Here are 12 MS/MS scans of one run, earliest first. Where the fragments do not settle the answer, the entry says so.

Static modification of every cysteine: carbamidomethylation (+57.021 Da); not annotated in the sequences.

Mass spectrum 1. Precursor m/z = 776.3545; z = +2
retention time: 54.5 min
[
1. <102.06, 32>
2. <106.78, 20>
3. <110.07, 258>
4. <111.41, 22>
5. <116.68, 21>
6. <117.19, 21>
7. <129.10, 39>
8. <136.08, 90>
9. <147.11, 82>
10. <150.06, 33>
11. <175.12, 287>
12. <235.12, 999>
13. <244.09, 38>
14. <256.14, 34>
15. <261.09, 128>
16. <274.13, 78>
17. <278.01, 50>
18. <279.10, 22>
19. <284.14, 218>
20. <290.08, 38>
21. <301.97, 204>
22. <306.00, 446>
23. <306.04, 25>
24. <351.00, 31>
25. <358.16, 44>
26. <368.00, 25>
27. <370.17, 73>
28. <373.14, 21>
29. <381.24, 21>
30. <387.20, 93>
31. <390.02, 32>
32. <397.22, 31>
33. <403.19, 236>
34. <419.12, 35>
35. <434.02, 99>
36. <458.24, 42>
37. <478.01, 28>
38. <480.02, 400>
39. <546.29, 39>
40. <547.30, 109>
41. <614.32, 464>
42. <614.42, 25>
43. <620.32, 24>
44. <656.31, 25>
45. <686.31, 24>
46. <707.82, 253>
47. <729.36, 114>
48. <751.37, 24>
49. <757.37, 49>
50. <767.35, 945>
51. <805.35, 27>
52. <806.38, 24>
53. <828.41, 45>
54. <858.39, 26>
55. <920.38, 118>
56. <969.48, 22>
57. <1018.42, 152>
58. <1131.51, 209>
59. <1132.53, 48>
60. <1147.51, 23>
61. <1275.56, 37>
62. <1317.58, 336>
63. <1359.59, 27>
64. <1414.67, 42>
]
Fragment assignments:
- y1+, 175.12
- y3+, 387.20
- y4+, 458.24
- y6+, 614.32
- y7+, 729.36
- y8+, 858.39
- y9+, 1018.42
- y10+, 1131.51
- y11+, 1317.58
- y12++, 707.82
- b2+, 235.12
- y3-NH3+, 370.17
- b3-H2O+, 403.19
- b6-H2O+, 805.35
- b7-H2O+, 920.38
- b10-H2O+, 1147.51
- b12-H2O+, 1359.59
- prec-H2O++, 767.35
- int. PW-CO, 256.14
- int. PW, 284.14
- int. CE, 290.08
- int. PWI, 397.22
- imm(E), 102.06
- imm(H), 110.07
Possible peptides:
1) HPWICEN[Deamidated]GVAPDR, confident
Calculated monoisotopic mass: 1550.6936 Da; Observed mass: 1550.694 Da

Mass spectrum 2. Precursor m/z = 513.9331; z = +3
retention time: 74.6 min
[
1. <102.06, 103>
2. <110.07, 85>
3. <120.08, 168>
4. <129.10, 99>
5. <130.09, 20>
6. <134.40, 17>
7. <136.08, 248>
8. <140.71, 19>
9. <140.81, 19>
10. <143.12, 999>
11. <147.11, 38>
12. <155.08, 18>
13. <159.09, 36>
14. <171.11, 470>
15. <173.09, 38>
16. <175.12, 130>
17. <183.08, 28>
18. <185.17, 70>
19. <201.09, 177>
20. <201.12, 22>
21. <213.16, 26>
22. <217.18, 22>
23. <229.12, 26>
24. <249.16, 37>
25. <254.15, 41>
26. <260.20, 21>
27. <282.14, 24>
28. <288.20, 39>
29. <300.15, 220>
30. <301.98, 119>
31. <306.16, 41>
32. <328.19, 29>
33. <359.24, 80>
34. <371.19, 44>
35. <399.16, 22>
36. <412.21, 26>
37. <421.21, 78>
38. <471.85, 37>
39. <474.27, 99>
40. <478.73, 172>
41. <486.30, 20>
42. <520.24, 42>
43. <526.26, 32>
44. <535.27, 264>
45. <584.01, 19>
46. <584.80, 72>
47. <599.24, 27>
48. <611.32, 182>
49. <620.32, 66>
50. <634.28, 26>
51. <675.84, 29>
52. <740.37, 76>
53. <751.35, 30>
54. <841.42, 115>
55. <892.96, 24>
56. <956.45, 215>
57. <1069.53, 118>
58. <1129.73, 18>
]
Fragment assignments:
- y1+, 175.12
- y2+, 288.20
- y3+, 359.24
- y4+, 474.27
- y5+, 611.32
- y5++, 306.16
- y6+, 740.37
- y7+, 841.42
- y7++, 421.21
- y8+, 956.45
- y8++, 478.73
- y9+, 1069.53
- y9++, 535.27
- y10++, 584.80
- y11++, 620.32
- b2+, 171.11
- b3+, 300.15
- b4+, 371.19
- y7-H2O++, 412.21
- y9-H2O++, 526.26
- y12-H2O++, 675.84
- b3-H2O+, 282.14
- a2+, 143.12
- int. EA-CO, 173.09
- int. EA-H2O, 183.08
- int. VL-CO, 185.17
- int. EA, 201.09
- int. LD-CO, 201.12
- int. VL, 213.16
- int. LD, 229.12
- int. VLD, 328.19
- imm(E), 102.06
- imm(H), 110.07
Possible peptides:
1) GLEAVLDTEHDAIR as its M+1 isotope, confident
Calculated monoisotopic mass: 1537.7736 Da; Observed mass: 1538.777 Da (M+1 peak)

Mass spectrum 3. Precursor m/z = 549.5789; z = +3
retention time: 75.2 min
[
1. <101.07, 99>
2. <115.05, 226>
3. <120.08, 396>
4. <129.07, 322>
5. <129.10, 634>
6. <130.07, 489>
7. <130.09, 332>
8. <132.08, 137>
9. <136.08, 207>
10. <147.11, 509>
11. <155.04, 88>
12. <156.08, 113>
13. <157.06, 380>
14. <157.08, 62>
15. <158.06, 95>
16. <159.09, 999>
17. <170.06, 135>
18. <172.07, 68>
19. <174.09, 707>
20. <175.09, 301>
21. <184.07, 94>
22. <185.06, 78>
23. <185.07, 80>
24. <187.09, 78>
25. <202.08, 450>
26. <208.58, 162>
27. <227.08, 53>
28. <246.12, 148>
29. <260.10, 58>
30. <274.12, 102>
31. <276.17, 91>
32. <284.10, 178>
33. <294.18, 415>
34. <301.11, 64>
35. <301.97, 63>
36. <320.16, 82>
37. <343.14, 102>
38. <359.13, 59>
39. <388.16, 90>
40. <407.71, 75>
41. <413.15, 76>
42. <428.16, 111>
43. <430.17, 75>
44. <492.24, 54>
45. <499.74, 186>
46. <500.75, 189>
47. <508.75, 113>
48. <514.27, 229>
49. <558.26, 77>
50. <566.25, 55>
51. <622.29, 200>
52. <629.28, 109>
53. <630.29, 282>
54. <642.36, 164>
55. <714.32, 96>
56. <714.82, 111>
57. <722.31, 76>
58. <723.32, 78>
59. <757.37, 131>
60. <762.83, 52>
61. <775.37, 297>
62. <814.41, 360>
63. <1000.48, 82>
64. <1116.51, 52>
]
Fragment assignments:
- y1+, 147.11
- y2+, 294.18
- y4+, 514.27
- y5+, 642.36
- y7+, 814.41
- y7++, 407.71
- y8+, 1000.48
- y8++, 500.75
- y9++, 558.26
- y11++, 622.29
- y12++, 723.32
- b2+, 202.08
- y1-H2O+, 129.10
- y1-NH3+, 130.09
- y2-H2O+, 276.17
- y8-NH3++, 492.24
- y12-H2O++, 714.32
- y12-NH3++, 714.82
- b2-H2O+, 184.07
- b2-NH3+, 185.06
- a2+, 174.09
- int. GA-CO, 101.07
- int. GA, 129.07
- int. W[Oxidation]G, 260.10
- int. DWG, 359.13
- int. GADW, 430.17
- imm(F), 120.08
- imm(Y), 136.08
- imm(W), 159.09
Possible peptides:
1) NSW[Oxidation]GADWGDKGYFK, unlikely
2) NSWGADW[Oxidation]GDKGYFK, unlikely
Too few site-determining ions to place the modification firmly.
Observed mass: 1645.715 Da

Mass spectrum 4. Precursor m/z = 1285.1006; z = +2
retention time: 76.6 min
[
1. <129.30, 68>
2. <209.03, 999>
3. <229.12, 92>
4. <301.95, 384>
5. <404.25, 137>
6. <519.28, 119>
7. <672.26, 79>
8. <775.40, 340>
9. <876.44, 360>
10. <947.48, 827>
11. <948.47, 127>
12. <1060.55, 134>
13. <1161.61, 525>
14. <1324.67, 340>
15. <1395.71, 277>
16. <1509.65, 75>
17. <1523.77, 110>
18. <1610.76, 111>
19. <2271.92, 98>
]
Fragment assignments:
- y4+, 404.25
- y5+, 519.28
- y8+, 775.40
- y9+, 876.44
- y10+, 947.48
- y11+, 1060.55
- y12+, 1161.61
- y13+, 1324.67
- y14+, 1395.71
- y15+, 1523.77
- b2+, 229.12
Possible peptides:
1) DLEN[Deamidated]GVNSESQAYTIATGQADGSLK, likely
2) DLENGVN[Deamidated]SESQAYTIATGQADGSLK, unlikely
Observed mass: 2568.187 Da

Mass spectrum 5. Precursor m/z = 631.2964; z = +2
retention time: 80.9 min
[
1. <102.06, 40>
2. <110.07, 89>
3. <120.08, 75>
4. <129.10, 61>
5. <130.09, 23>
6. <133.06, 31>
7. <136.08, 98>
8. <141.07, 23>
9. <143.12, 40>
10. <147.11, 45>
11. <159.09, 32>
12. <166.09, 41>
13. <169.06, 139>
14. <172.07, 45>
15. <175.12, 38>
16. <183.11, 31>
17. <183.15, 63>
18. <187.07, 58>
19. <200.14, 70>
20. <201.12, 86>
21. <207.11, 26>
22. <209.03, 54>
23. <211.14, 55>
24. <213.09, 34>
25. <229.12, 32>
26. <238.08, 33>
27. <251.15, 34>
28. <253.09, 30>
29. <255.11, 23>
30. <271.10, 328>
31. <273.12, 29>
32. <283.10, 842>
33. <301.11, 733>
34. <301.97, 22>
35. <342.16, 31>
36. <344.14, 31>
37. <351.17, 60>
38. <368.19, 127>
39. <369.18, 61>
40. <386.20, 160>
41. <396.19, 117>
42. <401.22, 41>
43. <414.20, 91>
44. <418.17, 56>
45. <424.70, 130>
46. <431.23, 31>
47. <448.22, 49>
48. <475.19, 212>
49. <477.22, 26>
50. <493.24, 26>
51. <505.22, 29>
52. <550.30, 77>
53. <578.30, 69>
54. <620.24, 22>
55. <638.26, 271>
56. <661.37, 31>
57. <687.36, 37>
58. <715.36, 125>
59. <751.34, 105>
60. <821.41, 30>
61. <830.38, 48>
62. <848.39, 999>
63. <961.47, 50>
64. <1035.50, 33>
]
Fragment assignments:
- y2+, 271.10
- y3+, 418.17
- y4+, 475.19
- y5+, 638.26
- y6+, 751.34
- y7+, 848.39
- y7++, 424.70
- y8+, 961.47
- b2+, 187.07
- b3+, 301.11
- b4+, 414.20
- y2-H2O+, 253.09
- y5-H2O+, 620.24
- y7-H2O+, 830.38
- b2-H2O+, 169.06
- b3-H2O+, 283.10
- b4-H2O+, 396.19
- b5-H2O+, 493.24
- a1+, 102.06
- a3+, 273.12
- a4+, 386.20
- int. GN, 172.07
- int. LP-CO, 183.15
- int. LP, 211.14
- int. GFH, 342.16
- int. PLYG, 431.23
- int. YGFH, 505.22
- int. PLYGF, 578.30
- int. PLYGFH, 715.36
- imm(H), 110.07
- imm(F), 120.08
- imm(Y), 136.08
Possible peptides:
1) EGNLPLYGFHD, confident
Calculated monoisotopic mass: 1260.5775 Da; Source protein: 6-phosphogluconate dehydrogenase, decarboxylating 2 (PGD2, Q9FWA3); Organism: Arabidopsis thaliana; Observed mass: 1260.578 Da

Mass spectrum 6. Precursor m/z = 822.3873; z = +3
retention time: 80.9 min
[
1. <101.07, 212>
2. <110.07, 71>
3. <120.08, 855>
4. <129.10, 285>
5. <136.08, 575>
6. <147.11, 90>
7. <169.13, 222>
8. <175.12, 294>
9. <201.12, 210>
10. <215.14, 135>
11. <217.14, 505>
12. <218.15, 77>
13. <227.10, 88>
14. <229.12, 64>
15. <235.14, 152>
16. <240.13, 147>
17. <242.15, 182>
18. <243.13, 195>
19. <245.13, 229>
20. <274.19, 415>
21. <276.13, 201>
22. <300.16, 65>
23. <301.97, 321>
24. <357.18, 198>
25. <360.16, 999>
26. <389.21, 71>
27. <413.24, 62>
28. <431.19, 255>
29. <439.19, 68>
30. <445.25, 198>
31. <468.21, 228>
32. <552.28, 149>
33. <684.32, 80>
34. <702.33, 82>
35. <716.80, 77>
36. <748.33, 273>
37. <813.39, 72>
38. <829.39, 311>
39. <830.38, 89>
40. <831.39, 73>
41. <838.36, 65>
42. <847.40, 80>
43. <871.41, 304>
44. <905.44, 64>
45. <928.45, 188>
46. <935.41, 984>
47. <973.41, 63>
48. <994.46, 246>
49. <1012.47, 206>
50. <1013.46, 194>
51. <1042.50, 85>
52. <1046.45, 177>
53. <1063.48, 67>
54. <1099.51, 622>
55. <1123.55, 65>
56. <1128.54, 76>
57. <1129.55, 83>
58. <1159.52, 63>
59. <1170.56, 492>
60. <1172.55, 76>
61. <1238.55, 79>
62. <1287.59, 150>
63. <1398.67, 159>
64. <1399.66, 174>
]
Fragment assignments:
- y1+, 147.11
- y2+, 218.15
- y7+, 838.36
- y8+, 935.41
- y8++, 468.21
- y9+, 1063.48
- b6+, 702.33
- b8+, 1012.47
- b9+, 1159.52
- b10+, 1287.59
- b13++, 813.39
- b15++, 928.45
- y1-H2O+, 129.10
- y2-NH3+, 201.12
- y6-H2O++, 360.16
- y9-NH3+, 1046.45
- b2-H2O+, 240.13
- b6-H2O+, 684.32
- b7-H2O+, 831.39
- b8-H2O+, 994.46
- int. QI, 242.15
- int. FQ, 276.13
- int. FQI, 389.21
- imm(Q), 101.07
- imm(F), 120.08
- imm(Y), 136.08
Possible peptides:
1) EKLSEDFYFQIQPTEM[Oxidation]QDAK as its M+2 isotope, confident
Calculated monoisotopic mass: 2462.1312 Da; Observed mass: 2464.140 Da (M+2 peak)

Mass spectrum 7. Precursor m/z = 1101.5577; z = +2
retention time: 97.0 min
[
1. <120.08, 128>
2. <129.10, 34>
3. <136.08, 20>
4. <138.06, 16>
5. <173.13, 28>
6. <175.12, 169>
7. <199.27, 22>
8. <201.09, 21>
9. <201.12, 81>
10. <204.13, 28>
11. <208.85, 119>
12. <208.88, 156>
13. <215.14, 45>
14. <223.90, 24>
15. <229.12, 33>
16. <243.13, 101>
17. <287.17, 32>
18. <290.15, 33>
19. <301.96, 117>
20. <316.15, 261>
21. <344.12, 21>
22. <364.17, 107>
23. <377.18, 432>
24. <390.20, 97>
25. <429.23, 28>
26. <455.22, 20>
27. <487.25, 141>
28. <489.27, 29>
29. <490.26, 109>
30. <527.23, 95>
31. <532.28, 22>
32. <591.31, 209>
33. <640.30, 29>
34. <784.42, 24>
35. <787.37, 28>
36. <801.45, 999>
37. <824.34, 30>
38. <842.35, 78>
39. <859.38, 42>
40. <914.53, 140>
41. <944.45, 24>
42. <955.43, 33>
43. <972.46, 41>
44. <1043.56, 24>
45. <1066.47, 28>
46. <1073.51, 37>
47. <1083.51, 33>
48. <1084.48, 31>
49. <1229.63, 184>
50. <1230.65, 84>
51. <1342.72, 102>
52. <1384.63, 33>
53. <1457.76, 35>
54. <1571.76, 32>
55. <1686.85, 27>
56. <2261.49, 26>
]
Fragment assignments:
- y1+, 175.12
- y2+, 290.15
- y3+, 377.18
- y4+, 490.26
- y5+, 591.31
- y7+, 801.45
- y8+, 914.53
- y11+, 1229.63
- y12+, 1342.72
- y13+, 1457.76
- b2+, 201.12
- b3+, 316.15
- b4+, 429.23
- b8+, 859.38
- b9+, 972.46
- y7-NH3+, 784.42
- b8-NH3+, 842.35
- b9-NH3+, 955.43
- b10-NH3+, 1084.48
- a2+, 173.13
- int. IT, 215.14
- int. LD, 229.12
- int. LE, 243.13
- int. NND, 344.12
Possible peptides:
1) SLDLSNNDLEGEIPITISDR as its M+1 isotope, confident
Calculated monoisotopic mass: 2200.0859 Da; Observed mass: 2201.101 Da (M+1 peak)

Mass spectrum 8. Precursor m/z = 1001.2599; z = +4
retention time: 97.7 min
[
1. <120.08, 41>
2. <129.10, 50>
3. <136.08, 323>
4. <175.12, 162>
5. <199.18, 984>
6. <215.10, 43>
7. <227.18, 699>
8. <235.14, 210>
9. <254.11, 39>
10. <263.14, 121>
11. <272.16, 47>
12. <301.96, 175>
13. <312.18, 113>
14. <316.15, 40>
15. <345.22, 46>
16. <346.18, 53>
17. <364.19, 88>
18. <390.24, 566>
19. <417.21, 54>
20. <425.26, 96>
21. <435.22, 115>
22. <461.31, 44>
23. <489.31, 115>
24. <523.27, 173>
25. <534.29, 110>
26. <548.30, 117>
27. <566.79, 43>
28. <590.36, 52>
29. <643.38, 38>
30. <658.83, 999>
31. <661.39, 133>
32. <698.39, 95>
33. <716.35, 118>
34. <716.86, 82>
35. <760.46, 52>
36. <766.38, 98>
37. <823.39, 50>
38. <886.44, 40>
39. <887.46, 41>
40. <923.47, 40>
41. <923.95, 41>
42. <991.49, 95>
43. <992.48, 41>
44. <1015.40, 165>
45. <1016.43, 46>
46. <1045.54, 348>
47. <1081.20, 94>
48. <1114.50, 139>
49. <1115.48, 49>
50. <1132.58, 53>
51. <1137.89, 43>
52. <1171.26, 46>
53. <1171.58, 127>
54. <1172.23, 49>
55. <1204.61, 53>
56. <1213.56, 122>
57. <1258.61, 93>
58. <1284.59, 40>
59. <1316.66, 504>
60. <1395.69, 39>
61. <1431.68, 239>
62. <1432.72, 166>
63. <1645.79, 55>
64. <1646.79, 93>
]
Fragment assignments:
- y1+, 175.12
- y2+, 312.18
- y3+, 425.26
- y6+, 698.39
- y9+, 1045.54
- y9++, 523.27
- y10+, 1132.58
- y10++, 566.79
- y12+, 1316.66
- y12++, 658.83
- y13+, 1431.68
- y13++, 716.35
- y15+, 1645.79
- y15++, 823.39
- y35+++, 1258.61
- b2+, 227.18
- b3+, 390.24
- b4+, 489.31
- b5+, 590.36
- b6+, 661.39
- b7+, 760.46
- b6-H2O+, 643.38
- a2+, 199.18
- a4+, 461.31
- int. VD, 215.10
- int. YV-CO, 235.14
- int. YV, 263.14
- int. VTA, 272.16
- int. TVD, 316.15
- int. YVT-H2O, 346.18
- int. YVT, 364.19
- int. YVTA, 435.22
- imm(Y), 136.08
- y15+ iso1, 1646.79
Possible peptides:
1) LIYVTAVYTGTGIDKPDYLATVDVDPSSPSYSSVIHR as its M+2 isotope, probable
Calculated monoisotopic mass: 3999.0153 Da; Observed mass: 4001.010 Da (M+2 peak)

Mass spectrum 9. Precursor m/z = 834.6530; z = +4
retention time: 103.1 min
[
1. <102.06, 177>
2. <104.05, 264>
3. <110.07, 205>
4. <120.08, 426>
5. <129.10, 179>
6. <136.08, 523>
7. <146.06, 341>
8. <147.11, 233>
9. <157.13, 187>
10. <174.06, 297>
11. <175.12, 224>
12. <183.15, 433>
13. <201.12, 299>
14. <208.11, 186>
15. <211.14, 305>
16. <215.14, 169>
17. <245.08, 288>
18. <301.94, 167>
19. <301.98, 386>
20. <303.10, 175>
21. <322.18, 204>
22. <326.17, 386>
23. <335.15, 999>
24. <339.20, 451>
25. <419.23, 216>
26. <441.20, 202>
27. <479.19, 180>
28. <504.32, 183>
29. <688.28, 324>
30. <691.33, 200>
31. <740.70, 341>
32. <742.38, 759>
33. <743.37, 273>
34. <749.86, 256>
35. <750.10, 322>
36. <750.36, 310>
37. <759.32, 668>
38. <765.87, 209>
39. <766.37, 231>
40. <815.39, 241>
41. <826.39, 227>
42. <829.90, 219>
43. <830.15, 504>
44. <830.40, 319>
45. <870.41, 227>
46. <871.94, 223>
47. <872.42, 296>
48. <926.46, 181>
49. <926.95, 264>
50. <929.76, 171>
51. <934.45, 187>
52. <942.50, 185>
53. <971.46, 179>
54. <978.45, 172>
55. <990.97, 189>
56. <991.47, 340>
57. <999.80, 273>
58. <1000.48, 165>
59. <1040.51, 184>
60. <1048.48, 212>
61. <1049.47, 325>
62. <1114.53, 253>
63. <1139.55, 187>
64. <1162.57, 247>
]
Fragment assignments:
- y1+, 175.12
- y2+, 335.15
- y5+, 688.28
- y6+, 759.32
- y7+, 872.42
- y14++, 826.39
- y16++, 926.46
- y17++, 990.97
- y18++, 1040.51
- y26++++, 749.86
- b3+, 339.20
- b2-H2O+, 208.11
- b3-NH3+, 322.18
- b4-NH3+, 419.23
- b9-H2O+, 991.47
- prec-H2O++++, 829.90
- prec-NH3++++, 830.15
- int. PLD, 326.17
- int. PLDD, 441.20
- imm(E), 102.06
- imm(M), 104.05
- imm(H), 110.07
- y26++++ iso1, 750.10
- y26++++ iso2, 750.36
- prec-NH3++++ iso1, 830.40
Possible peptides:
1) QPLPLDDETVM[Oxidation]VEISHLGQVNMLATHDCR as its M+1 isotope, probable
Calculated monoisotopic mass: 3333.5792 Da; Observed mass: 3334.583 Da (M+1 peak)

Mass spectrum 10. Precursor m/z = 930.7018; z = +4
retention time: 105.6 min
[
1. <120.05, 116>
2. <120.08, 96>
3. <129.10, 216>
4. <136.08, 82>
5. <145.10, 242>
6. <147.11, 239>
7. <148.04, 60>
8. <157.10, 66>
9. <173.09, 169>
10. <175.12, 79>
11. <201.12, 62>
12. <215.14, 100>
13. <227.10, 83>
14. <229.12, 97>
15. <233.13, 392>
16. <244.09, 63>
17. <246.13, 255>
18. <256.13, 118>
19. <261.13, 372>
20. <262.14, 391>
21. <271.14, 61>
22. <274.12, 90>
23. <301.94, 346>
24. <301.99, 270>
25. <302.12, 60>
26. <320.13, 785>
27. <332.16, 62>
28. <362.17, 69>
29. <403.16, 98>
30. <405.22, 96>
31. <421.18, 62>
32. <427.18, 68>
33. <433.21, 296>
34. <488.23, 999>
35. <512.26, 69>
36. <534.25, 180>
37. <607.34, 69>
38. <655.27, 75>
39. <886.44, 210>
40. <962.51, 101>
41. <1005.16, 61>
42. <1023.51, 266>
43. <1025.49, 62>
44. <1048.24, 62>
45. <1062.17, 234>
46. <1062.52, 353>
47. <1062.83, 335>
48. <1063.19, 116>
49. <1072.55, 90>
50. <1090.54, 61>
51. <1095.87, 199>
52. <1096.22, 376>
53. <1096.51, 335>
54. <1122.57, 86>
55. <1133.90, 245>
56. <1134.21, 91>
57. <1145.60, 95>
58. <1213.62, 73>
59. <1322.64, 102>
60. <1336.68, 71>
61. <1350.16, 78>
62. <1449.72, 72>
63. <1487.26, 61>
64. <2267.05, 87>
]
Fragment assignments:
- y1+, 147.11
- y2+, 262.14
- y4+, 488.23
- y8+, 886.44
- y9+, 1023.51
- y9++, 512.26
- y10+, 1122.57
- y12+, 1336.68
- y22++, 1213.62
- y25++, 1350.16
- y27++, 1449.72
- y30+++, 1062.17
- y31+++, 1095.87
- b2+, 173.09
- b3+, 320.13
- b4+, 433.21
- b5+, 534.25
- y1-H2O+, 129.10
- b3-CH4SO+, 256.13
- b3-H2O+, 302.12
- a2+, 145.10
- a4+, 405.22
- int. LD-CO, 201.12
- int. LT, 215.14
- int. PE, 227.10
- int. LD, 229.12
- int. M[Oxidation]L-CO, 233.13
- int. M[Oxidation]L, 261.13
- int. AAM, 274.12
- int. AM[Oxidation]L, 332.16
- int. M[Oxidation]LT, 362.17
Possible peptides:
1) TAM[Oxidation]LTGDNQAAAMHAQEQLGNVLDVVHGDLLPEDK as its M+2 isotope, likely
2) TAM[Oxidation]LTGDN[Deamidated]QAAAMHAQEQLGNVLDVVHGDLLPEDK as its M+1 isotope, unlikely
The 1 Da shift has two readings: isotope or deamidation.
Observed mass: 3718.778 Da (M+2 peak)

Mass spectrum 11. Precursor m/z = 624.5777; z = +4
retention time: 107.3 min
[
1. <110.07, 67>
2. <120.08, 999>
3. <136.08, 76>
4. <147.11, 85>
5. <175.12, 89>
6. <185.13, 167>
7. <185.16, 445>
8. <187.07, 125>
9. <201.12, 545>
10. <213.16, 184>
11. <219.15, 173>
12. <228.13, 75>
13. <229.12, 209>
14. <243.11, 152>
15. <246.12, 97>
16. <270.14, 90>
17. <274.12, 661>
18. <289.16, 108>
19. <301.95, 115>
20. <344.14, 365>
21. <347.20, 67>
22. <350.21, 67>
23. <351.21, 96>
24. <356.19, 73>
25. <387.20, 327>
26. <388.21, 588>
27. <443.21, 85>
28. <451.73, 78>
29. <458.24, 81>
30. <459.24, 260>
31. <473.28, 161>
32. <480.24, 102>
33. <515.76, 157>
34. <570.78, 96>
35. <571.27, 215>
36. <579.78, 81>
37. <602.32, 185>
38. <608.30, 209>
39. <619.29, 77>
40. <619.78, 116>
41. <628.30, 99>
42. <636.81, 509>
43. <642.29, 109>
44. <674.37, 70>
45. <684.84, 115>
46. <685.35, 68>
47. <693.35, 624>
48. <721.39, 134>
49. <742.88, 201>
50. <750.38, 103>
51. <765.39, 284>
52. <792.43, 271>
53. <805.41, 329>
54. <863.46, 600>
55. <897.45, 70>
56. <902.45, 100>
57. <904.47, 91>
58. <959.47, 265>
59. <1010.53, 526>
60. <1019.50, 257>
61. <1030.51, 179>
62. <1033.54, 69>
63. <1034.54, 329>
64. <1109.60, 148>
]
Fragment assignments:
- y1+, 175.12
- y2+, 289.16
- y4+, 473.28
- y5+, 602.32
- y6+, 765.39
- y7+, 902.45
- y7++, 451.73
- y8+, 959.47
- y8++, 480.24
- y9+, 1030.51
- y9++, 515.76
- y10++, 579.78
- y11++, 636.81
- y12++, 693.35
- y13++, 742.88
- b5+, 608.30
- b6+, 721.39
- b7+, 792.43
- b8+, 863.46
- b9+, 1010.53
- b10+, 1109.60
- y7-NH3++, 443.21
- y10-H2O++, 570.78
- y10-NH3++, 571.27
- y11-NH3++, 628.30
- y12-NH3++, 684.84
- int. IA, 185.13
- int. VL-CO, 185.16
- int. EV-CO, 201.12
- int. VL, 213.16
- int. LN, 228.13
- int. EV, 229.12
- int. NQ, 243.11
- int. LNQ, 356.19
- imm(H), 110.07
- imm(F), 120.08
- imm(Y), 136.08
Possible peptides:
1) LEVHEIAAFVLNQAGHYEAINR as its M+1 isotope, confident
Calculated monoisotopic mass: 2493.2765 Da; Observed mass: 2494.282 Da (M+1 peak)

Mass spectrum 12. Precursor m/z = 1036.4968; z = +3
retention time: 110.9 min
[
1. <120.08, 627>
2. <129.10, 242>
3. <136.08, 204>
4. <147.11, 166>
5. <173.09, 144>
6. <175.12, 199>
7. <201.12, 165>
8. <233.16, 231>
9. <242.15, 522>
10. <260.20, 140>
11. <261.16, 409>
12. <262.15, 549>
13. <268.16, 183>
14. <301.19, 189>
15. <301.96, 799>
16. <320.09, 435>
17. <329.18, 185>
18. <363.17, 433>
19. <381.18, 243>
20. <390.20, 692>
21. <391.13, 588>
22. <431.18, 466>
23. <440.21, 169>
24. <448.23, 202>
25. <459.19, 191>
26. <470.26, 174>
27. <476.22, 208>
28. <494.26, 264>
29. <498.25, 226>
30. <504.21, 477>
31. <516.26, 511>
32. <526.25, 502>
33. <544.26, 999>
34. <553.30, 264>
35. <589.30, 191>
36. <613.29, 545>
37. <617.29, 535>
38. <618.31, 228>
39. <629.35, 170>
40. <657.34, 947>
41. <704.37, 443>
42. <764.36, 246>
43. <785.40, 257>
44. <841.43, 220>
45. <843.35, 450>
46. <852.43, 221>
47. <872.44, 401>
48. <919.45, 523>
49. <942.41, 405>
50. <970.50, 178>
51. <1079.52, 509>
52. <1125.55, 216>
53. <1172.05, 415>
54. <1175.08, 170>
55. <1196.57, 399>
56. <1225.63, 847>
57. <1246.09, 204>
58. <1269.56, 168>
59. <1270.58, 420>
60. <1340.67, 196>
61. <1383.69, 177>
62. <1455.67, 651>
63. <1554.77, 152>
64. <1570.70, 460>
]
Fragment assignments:
- y1+, 147.11
- y2+, 260.20
- y7+, 704.37
- y8+, 841.43
- y12+, 1225.63
- y13+, 1340.67
- y15+, 1554.77
- y18++, 919.45
- y22++, 1172.05
- b3+, 320.09
- b4+, 391.13
- b5+, 504.21
- b6+, 617.29
- b7+, 764.36
- b11+, 1269.56
- y1-H2O+, 129.10
- b5-CH4SO+, 440.21
- b6-CH4SO+, 553.30
- a5+, 476.22
- a6+, 589.30
- int. PDATL, 498.25
- imm(F), 120.08
Possible peptides:
1) M[Oxidation]GDALLFWSMTPDATLDPSSLHGGCAVIK as its M+1 isotope, probable
Calculated monoisotopic mass: 3105.4610 Da; Source protein: Probable prolyl 4-hydroxylase 10 (P4H10, F4JZ24); Organism: Arabidopsis thaliana; Observed mass: 3106.469 Da (M+1 peak)

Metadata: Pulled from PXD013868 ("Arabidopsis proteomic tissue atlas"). Sample from Arabidopsis thaliana. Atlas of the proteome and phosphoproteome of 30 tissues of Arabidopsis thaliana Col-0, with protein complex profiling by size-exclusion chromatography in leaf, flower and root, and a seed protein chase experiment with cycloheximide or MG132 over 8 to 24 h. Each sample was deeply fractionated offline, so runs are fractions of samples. Sample details: strain: Columbia-0; genotype: wild type. Protein digestion was performed with trypsin. Fragmentation: HCD; instrument: Q Exactive HF.